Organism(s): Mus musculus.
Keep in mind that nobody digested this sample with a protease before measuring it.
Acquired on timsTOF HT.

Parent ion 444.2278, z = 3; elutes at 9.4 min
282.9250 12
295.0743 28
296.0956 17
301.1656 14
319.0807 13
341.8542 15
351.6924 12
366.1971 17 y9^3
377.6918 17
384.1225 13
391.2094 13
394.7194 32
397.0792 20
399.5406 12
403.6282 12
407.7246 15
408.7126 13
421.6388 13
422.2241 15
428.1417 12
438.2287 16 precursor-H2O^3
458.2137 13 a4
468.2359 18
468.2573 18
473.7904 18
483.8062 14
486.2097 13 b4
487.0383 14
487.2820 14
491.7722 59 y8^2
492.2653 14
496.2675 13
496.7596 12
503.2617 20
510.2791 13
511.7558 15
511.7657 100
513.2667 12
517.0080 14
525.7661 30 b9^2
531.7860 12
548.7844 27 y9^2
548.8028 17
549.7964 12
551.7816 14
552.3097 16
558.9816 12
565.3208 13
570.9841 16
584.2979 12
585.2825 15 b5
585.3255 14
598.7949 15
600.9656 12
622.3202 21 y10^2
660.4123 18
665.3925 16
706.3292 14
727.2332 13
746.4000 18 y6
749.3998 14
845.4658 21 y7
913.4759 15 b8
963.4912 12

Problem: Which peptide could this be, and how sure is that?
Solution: SFNHVTRAHVY
Estimated probability: 0.99